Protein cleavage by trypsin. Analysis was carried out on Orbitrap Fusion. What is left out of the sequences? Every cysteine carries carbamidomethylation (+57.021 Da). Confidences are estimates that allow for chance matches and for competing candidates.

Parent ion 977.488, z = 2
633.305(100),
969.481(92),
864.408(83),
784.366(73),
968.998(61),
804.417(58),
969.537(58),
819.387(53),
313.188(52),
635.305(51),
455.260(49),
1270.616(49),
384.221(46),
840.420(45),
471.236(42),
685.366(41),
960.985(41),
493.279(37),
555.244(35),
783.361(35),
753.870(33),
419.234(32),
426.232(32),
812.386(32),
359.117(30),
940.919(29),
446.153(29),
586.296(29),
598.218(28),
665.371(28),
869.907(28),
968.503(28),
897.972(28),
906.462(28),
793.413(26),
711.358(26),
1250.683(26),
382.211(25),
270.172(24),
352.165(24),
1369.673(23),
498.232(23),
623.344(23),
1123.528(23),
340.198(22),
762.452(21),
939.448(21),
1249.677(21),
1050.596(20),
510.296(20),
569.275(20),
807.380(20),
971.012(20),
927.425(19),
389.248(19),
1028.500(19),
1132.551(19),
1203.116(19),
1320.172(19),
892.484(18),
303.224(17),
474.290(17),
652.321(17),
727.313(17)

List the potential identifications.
{"LLNNMVHDVVWDEIEK": "99%"}

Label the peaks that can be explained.
633.305,y5
819.387,y6
1132.551,y9
635.305,y10++
807.380,y13++
864.408,y14++
455.260,b4
586.296,b5
685.366,b6
783.361,b13++
569.275,b5-NH3
804.417,b7-H2O
652.321,b11-H2O++
968.503,prec-H2O++
968.998,prec-H2O++ 13C

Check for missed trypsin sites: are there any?
It has none.

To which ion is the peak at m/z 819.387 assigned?
m/z 819.387 = y6; the last 6 residues (WDEIEK), charge 1+.

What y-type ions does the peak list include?
y5, y6, y9, y10, y13 and y14.